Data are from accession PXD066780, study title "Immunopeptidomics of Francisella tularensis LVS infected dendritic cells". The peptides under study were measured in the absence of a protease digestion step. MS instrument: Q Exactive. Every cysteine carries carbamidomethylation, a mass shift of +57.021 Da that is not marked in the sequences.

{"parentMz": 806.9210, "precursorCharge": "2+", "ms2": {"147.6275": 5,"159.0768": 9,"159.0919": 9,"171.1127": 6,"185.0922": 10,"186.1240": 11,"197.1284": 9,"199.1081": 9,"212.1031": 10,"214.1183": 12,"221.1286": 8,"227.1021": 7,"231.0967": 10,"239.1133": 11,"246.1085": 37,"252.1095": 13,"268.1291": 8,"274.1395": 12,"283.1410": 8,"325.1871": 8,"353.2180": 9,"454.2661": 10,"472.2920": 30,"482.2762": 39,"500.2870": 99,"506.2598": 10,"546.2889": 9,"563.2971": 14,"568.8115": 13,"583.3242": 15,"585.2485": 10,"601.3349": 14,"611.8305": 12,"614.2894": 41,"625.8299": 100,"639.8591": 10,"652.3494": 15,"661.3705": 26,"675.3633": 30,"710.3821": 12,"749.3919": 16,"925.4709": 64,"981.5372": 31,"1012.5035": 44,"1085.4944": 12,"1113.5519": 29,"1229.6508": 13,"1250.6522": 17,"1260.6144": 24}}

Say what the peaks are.
625.8299 is b11^2+ | 500.2870 is b4 | 925.4709 is y9 | 1012.5035 is y10 | 614.2894 is y6 | 482.2762 is b4-18 | 246.1085 is y3-18 | 981.5372 is b9-18 | 472.2920 is a4 | 675.3633 is b12^2+ | 1113.5519 is y11 | 1260.6144 is y12 | 1250.6522 is b11 | 583.3242 is b5-18 | 601.3349 is b5 | 563.2971 is int(PLTHN) | 252.1095 is int(HN) | 568.8115 is b10^2+ | 214.1183 is int(NV) | 239.1133 is int(TH) | 186.1240 is int(NV-28) | 185.0922 is int(SP) | 197.1284 is a2 | 353.2180 is b3 | 159.0768 is y2-18

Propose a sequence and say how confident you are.
[Gln->pyro-Glu]-QIKFTSPLTHNVSGT (very strong)

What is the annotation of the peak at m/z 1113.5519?
The peak at m/z 1113.5519 is assigned to y11, which represents the last 11 residues (TSPLTHNVSGT), charge 1+.

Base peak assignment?
m/z 625.8299 is labelled b11^2+, which refers to the first 11 residues (QIKFTSPLTHN), charge 2+.